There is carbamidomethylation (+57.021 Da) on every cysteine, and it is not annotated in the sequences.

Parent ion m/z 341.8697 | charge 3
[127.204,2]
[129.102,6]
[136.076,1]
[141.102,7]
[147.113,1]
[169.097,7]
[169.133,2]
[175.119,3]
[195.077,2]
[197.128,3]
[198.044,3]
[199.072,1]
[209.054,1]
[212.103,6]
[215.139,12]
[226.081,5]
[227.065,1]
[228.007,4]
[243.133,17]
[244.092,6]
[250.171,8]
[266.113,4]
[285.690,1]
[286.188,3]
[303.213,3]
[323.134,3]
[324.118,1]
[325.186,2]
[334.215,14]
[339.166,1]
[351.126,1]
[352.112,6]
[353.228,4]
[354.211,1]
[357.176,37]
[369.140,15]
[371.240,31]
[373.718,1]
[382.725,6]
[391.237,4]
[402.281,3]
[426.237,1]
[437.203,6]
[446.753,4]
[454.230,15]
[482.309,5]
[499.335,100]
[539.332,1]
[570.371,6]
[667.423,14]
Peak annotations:
- y1 +K, 147.113
- y2 +R, 303.213
- y3 +V, 402.281
- y4 +P, 499.335
- y4^2+, 250.171
- y5 +A, 570.371
- y5^2+, 285.690
- y6 +P, 667.423
- y6^2+, 334.215
- y7^2+ +N, 391.237
- b2 +LE, 243.133
- b3 +N, 357.176
- b4 +P, 454.230
- y1-H2O, 129.102
- y2-NH3, 286.188
- y4-NH3, 482.309
- y7-NH3^2+, 382.725
- y8-H2O^2+, 446.753
- b3-H2O, 339.166
- b4-NH3, 437.203
- a2, 215.139
- a4, 426.237
- int. PA-CO, 141.102
- int. PA, 169.097
- int. PV-CO, 169.133
- int. PV, 197.128
- int. NP, 212.103
- int. EN-H2O, 226.081
- int. EN, 244.092
- int. PVR, 353.228
Sequence: LENPAPVRK
Chance of being right: 99%
Competing matches: none close
PTMs: none | Calculated monoisotopic mass: 1022.5873 Da | Error: -0.0 ppm | Explained intensity: 78% | Cleavages seen: 7 of 8 | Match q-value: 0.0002 | Protein: 60S ribosomal protein L3 (RPL3, A0A2B4SA54) | Organism: Stylophora pistillata | Observed mass: 1022.587 Da | Stretches of unproven order: L1-E2

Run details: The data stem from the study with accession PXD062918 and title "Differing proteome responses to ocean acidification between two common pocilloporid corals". The sample originates from Stylophora pistillata. Sample details: material: whole body tissue; treatment: seawater pCO2 ~480 ppm (control); time: 62 days; medium: seawater at 28 C; method: Q Exactive HF, label-free. Proteolytic enzyme: trypsin. The data were collected using HCD fragmentation.